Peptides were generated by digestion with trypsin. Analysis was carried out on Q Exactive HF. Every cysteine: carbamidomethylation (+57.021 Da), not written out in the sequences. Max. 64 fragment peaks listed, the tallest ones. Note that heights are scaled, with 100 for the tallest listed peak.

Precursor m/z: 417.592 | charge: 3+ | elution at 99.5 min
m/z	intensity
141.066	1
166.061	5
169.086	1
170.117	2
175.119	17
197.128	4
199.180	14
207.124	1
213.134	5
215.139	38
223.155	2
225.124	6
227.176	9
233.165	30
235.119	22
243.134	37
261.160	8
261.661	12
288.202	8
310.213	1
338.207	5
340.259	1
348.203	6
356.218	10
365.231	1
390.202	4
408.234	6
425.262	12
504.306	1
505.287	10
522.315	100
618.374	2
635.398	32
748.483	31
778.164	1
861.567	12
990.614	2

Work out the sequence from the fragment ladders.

Precursor record: m/z 417.592 | charge 3+ | neutral mass 1249.754 Da.

y ladder, read from the C-terminal end, beginning with water plus a proton (19.018):
y1 175.119: +156.101 = R
y2 288.202: +113.083 = L/I
y3 425.262: +137.060 = H
y4 522.315: +97.053 = P
y5 635.398: +113.083 = L/I
y6 748.483: +113.085 = L/I
y7 861.567: +113.084 = L/I
y8 990.614: +129.047 = E
From: last y ion; to: whole peptide (MH+); difference: 260.15 = possibly F + L/I (order not shown)

In the b series, reading runs from the N-terminus and begins at a proton (1.007):
b2 261.160: +260.153 = possibly F + L/I (order not shown)
b3 390.202: +129.042 = E

From these steps alone: [260.153]ELLLPHLR. Leu and Ile weigh the same, so both are written L.

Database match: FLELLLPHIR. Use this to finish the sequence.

FL accounts for the 260.153 gap (calc. 260.152).
The peptide's calculated mass is 1249.755 Da.

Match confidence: very strong
Peaks accounted for:
175.12 y1
288.20 y2
425.26 y3
213.13 y3++
522.32 y4
261.66 y4++
635.40 y5
748.48 y6
861.57 y7
990.61 y8
261.16 b2
390.20 b3
408.23 y3-NH3
504.31 y4-H2O
505.29 y4-NH3
618.37 y5-NH3
233.17 a2
199.18 internal-LL-CO
207.12 internal-PH-CO
215.14 internal-LE-CO
225.12 internal-LE-H2O
227.18 internal-LL
235.12 internal-PH
243.13 internal-LE
338.21 internal-LEL-H2O
340.26 internal-LLL
348.20 internal-LPH
356.22 internal-LEL